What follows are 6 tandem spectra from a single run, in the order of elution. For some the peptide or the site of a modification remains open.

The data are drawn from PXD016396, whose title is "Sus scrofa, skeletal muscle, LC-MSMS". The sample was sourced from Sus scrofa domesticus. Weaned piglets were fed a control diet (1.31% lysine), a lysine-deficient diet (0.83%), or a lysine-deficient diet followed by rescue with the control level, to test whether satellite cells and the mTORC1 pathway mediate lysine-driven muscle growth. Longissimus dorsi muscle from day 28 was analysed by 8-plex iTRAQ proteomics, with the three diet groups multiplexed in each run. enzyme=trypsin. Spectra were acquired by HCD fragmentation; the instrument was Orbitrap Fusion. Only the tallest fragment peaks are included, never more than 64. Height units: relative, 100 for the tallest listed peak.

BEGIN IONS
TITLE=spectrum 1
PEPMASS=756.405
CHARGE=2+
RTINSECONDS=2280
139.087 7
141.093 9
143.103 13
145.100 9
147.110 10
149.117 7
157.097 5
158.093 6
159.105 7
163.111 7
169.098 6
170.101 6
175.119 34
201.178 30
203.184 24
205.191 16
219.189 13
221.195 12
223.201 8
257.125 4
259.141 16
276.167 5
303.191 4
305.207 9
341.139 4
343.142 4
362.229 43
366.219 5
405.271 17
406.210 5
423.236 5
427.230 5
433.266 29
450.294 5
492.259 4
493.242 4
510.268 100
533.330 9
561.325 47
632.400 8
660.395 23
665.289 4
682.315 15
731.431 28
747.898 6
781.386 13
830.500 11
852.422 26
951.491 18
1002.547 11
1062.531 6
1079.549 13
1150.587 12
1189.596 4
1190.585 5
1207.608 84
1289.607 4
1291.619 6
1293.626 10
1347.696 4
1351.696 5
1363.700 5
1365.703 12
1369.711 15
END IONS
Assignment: (itraq8)-GAQVAVGDSFTR (0.99)
Annotation: [(175.12, "y1 +R"), (276.17, "y2 +T"), (423.24, "y3 +F"), (510.27, "y4 +S"), (682.32, "y6 +GD"), (781.39, "y7 +V"), (852.42, "y8 +A"), (951.49, "y9 +V"), (1079.55, "y10 +Q"), (1150.59, "y11 +A"), (433.27, "b2 +(itraq8)-GA"), (561.33, "b3 +Q"), (660.40, "b4 +V"), (731.43, "b5 +A"), (830.50, "b6 +V"), (1002.55, "b8 +GD"), (158.09, "y1-17"), (259.14, "y2-17"), (406.21, "y3-17"), (492.26, "y4-18"), (493.24, "y4-17"), (665.29, "y6-17"), (1062.53, "y10-17"), (405.27, "a2"), (533.33, "a3"), (632.40, "a4"), (747.90, "prec-17^2"), (157.10, "int VG")]

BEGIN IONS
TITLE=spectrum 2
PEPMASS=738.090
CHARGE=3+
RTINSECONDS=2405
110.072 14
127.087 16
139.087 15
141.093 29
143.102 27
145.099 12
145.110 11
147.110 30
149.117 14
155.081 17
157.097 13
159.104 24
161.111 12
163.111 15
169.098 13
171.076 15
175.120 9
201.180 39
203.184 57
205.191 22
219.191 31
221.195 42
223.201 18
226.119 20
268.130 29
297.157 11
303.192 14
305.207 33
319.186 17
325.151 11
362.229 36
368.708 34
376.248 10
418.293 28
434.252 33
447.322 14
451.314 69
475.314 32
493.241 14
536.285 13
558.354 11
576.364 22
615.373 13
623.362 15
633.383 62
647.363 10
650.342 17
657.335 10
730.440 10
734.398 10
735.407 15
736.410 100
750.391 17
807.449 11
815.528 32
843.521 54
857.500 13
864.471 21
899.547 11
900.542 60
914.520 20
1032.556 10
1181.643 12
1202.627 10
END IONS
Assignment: (itraq8)-LPRPPPPEM(ox)PESLK(itraq8) (0.60)
Annotation: [(451.31, "y1 +K(itraq8)"), (418.29, "b1 +(itraq8)-L"), (376.25, "b4-17^2")]

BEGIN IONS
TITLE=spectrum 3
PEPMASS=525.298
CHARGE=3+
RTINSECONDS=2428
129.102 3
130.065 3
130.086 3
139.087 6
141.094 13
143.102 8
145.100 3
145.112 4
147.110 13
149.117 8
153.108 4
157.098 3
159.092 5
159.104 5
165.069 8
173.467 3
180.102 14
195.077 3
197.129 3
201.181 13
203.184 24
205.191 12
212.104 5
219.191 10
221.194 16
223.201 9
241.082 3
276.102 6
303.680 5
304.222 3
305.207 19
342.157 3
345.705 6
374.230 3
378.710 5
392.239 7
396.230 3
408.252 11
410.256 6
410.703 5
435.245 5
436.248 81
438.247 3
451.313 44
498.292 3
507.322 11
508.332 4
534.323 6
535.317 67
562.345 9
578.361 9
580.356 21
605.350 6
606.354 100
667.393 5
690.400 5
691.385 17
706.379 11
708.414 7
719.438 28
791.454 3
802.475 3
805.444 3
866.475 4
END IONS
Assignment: (itraq8)-MVALM(ox)QEK(itraq8) (0.99)
Annotation: [(451.31, "y1 +K(itraq8)"), (580.36, "y2 +E"), (708.41, "y3 +Q"), (436.25, "b1 +(itraq8)-M"), (535.32, "b2 +V"), (606.35, "b3 +A"), (719.44, "b4 +L"), (866.48, "b5 +M(ox)"), (562.35, "y2-18"), (690.40, "y3-18"), (691.39, "y3-17"), (345.71, "y3-18^2"), (791.45, "y4-64"), (802.48, "b5-64"), (408.25, "a1"), (507.32, "a2"), (578.36, "a3"), (276.10, "int M(ox)Q")]

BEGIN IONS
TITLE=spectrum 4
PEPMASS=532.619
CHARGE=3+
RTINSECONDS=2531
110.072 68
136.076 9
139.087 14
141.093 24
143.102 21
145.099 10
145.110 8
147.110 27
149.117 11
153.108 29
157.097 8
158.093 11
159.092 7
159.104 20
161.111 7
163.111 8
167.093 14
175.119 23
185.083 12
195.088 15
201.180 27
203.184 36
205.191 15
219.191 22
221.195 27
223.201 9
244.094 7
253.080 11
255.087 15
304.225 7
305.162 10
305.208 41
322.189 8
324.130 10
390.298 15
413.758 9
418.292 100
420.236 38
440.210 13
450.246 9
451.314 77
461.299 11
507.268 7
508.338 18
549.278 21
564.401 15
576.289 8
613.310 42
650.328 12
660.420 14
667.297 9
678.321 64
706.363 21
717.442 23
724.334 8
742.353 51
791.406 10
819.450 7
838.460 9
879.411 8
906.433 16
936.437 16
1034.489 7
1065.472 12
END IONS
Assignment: (itraq8)-LIEGHEYQFR (0.99)
Annotation: [(175.12, "y1 +R"), (322.19, "y2 +F"), (450.25, "y3 +Q"), (613.31, "y4 +Y"), (742.35, "y5 +E"), (879.41, "y6 +H"), (440.21, "y6^2"), (936.44, "y7 +G"), (1065.47, "y8 +E"), (418.29, "b1 +(itraq8)-L"), (660.42, "b3 +IE"), (717.44, "b4 +G"), (158.09, "y1-17"), (305.16, "y2-17"), (724.33, "y5-18"), (390.30, "a1"), (324.13, "int EGH"), (110.07, "Imm-H"), (136.08, "Imm-Y")]

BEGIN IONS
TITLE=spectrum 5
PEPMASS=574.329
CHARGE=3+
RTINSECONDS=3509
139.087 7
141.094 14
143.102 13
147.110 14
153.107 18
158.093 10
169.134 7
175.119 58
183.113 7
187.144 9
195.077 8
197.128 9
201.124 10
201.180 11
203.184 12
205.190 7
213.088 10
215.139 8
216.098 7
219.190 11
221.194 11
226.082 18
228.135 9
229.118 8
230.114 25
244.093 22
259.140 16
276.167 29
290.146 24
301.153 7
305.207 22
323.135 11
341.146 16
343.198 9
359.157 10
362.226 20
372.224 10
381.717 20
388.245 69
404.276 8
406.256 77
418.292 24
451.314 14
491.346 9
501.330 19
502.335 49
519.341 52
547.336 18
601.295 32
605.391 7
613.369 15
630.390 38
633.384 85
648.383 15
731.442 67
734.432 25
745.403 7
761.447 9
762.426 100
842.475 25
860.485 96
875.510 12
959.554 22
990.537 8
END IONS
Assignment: (itraq8)-TINEVETQILTR (0.99)
Annotation: [(175.12, "y1 +R"), (276.17, "y2 +T"), (502.34, "y4 +IL"), (630.39, "y5 +Q"), (731.44, "y6 +T"), (860.49, "y7 +E"), (959.55, "y8 +V"), (406.26, "b1 +(itraq8)-T"), (519.34, "b2 +I"), (633.38, "b3 +N"), (762.43, "b4 +E"), (990.54, "b6 +VE"), (158.09, "y1-17"), (259.14, "y2-17"), (372.22, "y3-17"), (613.37, "y5-17"), (842.48, "y7-18"), (501.33, "b2-18"), (745.40, "b4-17"), (491.35, "a2"), (605.39, "a3"), (734.43, "a4"), (187.14, "int LT-28"), (197.13, "int LT-18"), (201.12, "int EV-28"), (215.14, "int LT"), (216.10, "int NE-28"), (226.08, "int NE-18"), (228.14, "int IN"), (229.12, "int EV"), (230.11, "int TQ"), (244.09, "int NE"), (341.15, "int ETQ-18"), (343.20, "int TQI"), (359.16, "int ETQ")]

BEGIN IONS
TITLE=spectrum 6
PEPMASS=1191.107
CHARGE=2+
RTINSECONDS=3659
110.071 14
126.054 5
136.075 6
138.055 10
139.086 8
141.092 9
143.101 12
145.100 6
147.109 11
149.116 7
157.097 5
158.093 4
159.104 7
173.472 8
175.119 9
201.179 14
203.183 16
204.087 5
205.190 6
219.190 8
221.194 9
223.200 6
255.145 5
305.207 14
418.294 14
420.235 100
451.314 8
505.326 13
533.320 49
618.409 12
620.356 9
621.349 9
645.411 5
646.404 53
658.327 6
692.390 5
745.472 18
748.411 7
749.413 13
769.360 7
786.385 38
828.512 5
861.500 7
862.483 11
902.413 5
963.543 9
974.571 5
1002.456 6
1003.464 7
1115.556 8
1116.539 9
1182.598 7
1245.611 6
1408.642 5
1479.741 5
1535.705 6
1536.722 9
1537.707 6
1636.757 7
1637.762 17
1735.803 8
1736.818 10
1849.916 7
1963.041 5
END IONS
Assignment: (itraq8)-DLLVTGAYEITDQSGGAGGPR (0.99)
Annotation: [(175.12, "y1 +R"), (658.33, "y8"), (786.39, "y9 +Q"), (1002.46, "y11 +TD"), (1115.56, "y12 +I"), (1535.71, "y16"), (1636.76, "y17 +T"), (1735.80, "y18 +V"), (420.24, "b1 +(itraq8)-D"), (533.32, "b2 +L"), (646.40, "b3 +L"), (745.47, "b4 +V"), (974.57, "b7 +TGA"), (158.09, "y1-17"), (255.15, "y2-17"), (769.36, "y9-17"), (828.51, "b5-18"), (1849.92, "b15-18"), (505.33, "a2"), (618.41, "a3"), (1182.60, "prec-17^2"), (136.08, "Imm-Y"), (1003.46, "y11+i"), (1736.82, "y18+i")]